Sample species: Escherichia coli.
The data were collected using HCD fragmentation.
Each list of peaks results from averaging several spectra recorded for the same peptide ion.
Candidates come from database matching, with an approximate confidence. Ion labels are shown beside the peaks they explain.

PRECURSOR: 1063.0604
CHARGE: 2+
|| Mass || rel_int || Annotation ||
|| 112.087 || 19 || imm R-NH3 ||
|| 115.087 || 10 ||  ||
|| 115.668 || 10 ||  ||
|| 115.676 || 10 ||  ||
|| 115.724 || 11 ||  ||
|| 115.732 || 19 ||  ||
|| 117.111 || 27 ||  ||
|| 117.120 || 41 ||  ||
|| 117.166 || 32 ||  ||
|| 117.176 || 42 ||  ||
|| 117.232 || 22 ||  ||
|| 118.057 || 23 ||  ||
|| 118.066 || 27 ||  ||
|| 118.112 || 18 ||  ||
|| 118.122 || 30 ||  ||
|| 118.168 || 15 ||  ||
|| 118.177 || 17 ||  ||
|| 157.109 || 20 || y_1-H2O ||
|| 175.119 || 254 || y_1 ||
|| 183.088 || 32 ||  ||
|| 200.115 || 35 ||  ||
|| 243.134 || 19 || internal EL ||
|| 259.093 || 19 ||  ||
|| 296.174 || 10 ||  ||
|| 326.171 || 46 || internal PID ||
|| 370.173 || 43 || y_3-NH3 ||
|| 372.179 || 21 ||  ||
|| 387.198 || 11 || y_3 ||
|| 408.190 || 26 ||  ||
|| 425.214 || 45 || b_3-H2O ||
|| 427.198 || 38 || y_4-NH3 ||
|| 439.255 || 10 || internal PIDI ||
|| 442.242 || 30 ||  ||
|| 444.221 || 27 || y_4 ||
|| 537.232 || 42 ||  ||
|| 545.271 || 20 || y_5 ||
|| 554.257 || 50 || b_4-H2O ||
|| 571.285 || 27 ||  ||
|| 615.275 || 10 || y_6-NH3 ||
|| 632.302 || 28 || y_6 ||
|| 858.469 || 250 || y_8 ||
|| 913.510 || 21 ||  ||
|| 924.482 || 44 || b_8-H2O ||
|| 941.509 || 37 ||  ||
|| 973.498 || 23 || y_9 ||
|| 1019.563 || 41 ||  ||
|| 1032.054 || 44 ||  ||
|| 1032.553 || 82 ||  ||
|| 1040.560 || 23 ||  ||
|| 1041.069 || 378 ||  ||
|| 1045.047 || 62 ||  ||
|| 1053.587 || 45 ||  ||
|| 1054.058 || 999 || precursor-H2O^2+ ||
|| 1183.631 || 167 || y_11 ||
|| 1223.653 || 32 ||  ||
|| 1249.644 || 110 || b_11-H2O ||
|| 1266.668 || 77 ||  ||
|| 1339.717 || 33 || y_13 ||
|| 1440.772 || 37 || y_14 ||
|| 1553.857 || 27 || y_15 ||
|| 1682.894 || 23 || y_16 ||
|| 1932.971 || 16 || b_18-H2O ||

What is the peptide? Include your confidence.
RIE(co2)ELTGVPIDIISTGPDR
Certainty: 0.90
Next best: RIEE(co2)LTGVPIDIISTGPDR (prob. 0.10)

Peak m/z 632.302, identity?
Identity of m/z 632.302: y_6 - the last 6 residues (STGPDR), charge 1+.

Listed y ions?
y1, y3, y4, y5, y6, y8, y9, y11, y13, y14, y15 and y16.

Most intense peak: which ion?
The peak at m/z 1054.058 is precursor-H2O^2+: the whole peptide after loss of water.

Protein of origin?
Adenylosuccinate synthetase (purA, P0A7D4), residues 402 to 420.